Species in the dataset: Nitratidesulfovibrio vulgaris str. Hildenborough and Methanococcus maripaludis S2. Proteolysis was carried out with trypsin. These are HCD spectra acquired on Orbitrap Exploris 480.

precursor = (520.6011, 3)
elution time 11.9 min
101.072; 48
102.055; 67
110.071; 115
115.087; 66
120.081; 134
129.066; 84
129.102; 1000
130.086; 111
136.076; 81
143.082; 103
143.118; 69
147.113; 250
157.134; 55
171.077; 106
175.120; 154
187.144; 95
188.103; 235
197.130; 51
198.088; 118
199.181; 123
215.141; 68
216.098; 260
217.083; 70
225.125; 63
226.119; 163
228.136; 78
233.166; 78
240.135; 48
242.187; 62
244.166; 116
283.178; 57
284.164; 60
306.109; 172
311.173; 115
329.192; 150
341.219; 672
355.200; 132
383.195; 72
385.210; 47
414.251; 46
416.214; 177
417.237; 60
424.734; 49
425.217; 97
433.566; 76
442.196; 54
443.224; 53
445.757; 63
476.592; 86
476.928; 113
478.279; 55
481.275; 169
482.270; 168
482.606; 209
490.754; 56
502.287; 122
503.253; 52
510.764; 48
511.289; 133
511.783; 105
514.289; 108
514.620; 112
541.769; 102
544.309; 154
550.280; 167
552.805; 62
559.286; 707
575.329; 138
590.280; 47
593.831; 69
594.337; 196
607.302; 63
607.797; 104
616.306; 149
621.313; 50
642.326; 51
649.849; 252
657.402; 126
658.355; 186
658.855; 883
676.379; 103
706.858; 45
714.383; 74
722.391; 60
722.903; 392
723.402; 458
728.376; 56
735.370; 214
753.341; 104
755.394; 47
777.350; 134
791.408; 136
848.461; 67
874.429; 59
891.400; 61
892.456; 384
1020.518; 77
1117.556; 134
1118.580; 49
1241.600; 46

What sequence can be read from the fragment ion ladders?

With m/z 520.6011 and charge 3+, the precursor has a neutral mass of 1558.781 Da.

From the C-terminus, the y series, with water plus one proton (19.018) as its origin:
y1 147.113: +128.095 = K
y2 244.166: +97.053 = P
y3 341.219: +97.053 = P
y4 478.279: +137.060 = H
y5 575.329: +97.050 = P
y6 676.379: +101.050 = T
y7 791.408: +115.029 = D
y8 892.456: +101.048 = T
y9 1020.518: +128.062 = Q
y10 1117.556: +97.038 = P
Subtract the last y ion from the whole peptide (MH+): 442.23 = a gap, left open

Beginning at a proton (1.007), read the b ions from the N-terminus:
b2 216.098: +215.091 = a mass that would fit N + T, or Q + S
b4 443.224: +227.126 = a mass that would fit A + R, or L/I + N, or Q + V

What the steps support is <gap 215.091><gap 227.126>PQTDTPHPPK; they leave the rest open.

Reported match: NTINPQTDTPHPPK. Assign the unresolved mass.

NT accounts for the 215.091 gap (calc. 215.091).
IN accounts for the 227.126 gap (calc. 227.127).
Whole peptide: calculated 1558.774 Da, measured 1558.781.

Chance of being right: 0.99
Ions assigned: 129.102 -> y1-H2O | 559.286 -> y10²⁺ | 341.219 -> y3 | 892.456 -> y8 | 216.098 -> b2 | 147.113 -> y1 | 188.103 -> a2 | 550.280 -> y10-H2O²⁺ | 616.306 -> y11²⁺ | 575.329 -> y5 | 791.408 -> y7 | 1117.556 -> y10 | 198.088 -> b2-H2O | 244.166 -> y2 | 311.173 -> b3-H2O | 110.071 -> imm H | 130.086 -> y1-NH3 | 607.797 -> y11-NH3²⁺ | 676.379 -> y6 | 425.217 -> b4-H2O | 1020.518 -> y9 | 607.302 -> y11-H2O²⁺ | 478.279 -> y4 | 442.196 -> int PQTD | 443.224 -> b4 | 101.072 -> imm Q | 510.764 -> y9²⁺